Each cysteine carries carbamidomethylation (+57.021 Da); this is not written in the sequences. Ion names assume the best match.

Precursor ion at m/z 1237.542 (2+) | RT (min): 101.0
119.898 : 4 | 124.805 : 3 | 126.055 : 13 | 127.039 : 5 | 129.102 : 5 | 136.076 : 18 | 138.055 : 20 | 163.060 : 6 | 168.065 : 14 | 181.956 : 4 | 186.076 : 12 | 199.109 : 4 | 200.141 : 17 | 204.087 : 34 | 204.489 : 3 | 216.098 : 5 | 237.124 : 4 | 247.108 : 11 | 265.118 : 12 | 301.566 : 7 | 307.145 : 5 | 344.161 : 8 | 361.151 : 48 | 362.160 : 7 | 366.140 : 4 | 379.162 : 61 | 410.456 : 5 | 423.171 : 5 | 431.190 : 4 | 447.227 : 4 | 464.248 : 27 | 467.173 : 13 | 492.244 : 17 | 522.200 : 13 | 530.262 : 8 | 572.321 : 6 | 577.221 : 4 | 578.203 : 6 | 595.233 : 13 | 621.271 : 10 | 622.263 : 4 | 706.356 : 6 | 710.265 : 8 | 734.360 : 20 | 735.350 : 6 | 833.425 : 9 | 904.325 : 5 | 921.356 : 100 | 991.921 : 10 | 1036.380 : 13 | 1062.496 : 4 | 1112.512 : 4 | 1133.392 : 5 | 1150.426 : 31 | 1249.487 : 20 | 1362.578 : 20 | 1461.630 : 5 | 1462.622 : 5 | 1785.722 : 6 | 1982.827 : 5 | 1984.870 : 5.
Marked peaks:
307.145: y2 +CK
467.173: y3 +C
595.233: y4 +Q
710.265: y5 +D
921.356: y7 +PN
1036.380: y8 +D
1150.426: y9 +N
1249.487: y10 +V
1362.578: y11 +L
1461.630: y12 +V
1982.827: y16
991.921: y16^2+
265.118: b2 +YT
379.162: b3 +N
492.244: b4 +I
1112.512: b9
129.102: y1-H2O
577.221: y4-H2O
578.203: y4-NH3
904.325: y7-NH3
1133.392: y9-NH3
247.108: b2-H2O
361.151: b3-H2O
237.124: a2
464.248: a4
199.109: int PT
216.098: int TN
423.171: int YCV
522.200: int PTYC
621.271: int PTYCV
136.076: Imm-Y
1462.622: y12 13C
Call: YTNIPTYCVLVNDPNDQCCK, probability 0.99
Modified residues: only the fixed ones | Formula: C104H160N28O36S3 | Matched intensity: 68% | Backbone bonds with an ion: 13 of 19 | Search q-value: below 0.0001 | From protein: Uncharacterized protein (DPMN_171461, A0A9D4IFL1) | Order taken from the database: Y1-T2, P5-C8, P14-N15, C19-K20

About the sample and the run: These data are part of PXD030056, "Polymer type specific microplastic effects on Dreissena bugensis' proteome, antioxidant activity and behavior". Sampled organism(s): Dreissena rostriformis bugensis. Conditions of this sample: material: digestive gland. The protease here was trypsin. These spectra were measured on Q Exactive HF-X.